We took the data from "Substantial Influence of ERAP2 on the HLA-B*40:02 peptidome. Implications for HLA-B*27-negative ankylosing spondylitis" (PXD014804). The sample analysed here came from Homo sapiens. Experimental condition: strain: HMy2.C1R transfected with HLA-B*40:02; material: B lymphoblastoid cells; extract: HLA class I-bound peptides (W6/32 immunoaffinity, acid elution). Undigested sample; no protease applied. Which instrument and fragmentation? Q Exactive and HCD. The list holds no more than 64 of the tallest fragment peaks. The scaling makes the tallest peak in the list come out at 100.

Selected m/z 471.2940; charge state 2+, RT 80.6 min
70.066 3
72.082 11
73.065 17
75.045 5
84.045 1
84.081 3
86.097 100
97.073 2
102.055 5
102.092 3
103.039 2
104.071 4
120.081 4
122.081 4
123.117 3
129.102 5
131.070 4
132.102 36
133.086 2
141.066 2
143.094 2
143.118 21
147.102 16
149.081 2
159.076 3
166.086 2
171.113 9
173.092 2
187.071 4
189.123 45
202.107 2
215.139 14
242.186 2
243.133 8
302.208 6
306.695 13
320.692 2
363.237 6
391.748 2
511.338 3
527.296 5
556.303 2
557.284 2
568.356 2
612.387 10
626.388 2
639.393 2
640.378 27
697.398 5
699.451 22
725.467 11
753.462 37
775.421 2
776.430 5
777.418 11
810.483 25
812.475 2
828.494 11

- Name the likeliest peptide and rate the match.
  - LEARGILGL: high

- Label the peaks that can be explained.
  132.102: y1; 189.123: y2; 302.208: y3; 699.451: y7; 828.494: y8; 243.133: b2; 527.296: b5; 640.378: b6; 320.692: b6^2+; 753.462: b7; 810.483: b8; 171.113: y2-H2O; 215.139: a2; 612.387: a6; 725.467: a7; 84.045: imm. E-H2O; 86.097: imm. L/I; 102.055: imm. E

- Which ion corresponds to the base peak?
  Identity of m/z 86.097: imm. L/I - the immonium ion of leucine or isoleucine.